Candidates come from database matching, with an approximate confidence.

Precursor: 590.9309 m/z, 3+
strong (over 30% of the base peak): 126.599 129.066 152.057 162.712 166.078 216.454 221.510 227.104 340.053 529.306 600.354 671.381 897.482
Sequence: EEQDEQDPEAAPERK - probable
Chemical formula: C71H111N21O32
Mass error: +0.3 ppm
Matched intensity: 32%
Bonds covered: 4 of 14
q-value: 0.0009
Measured neutral mass: 1769.771 Da
Peak labels: y4 529.306 | y5 600.354 | y6 671.381 | y8 897.482

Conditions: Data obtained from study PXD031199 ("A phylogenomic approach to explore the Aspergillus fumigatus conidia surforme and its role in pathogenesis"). Sample conditions: material: conidial surface peptides (trypsin shaving); medium: potato dextrose agar. Enzymatic digestion was performed using trypsin. The mass spectrometer was Q Exactive HF.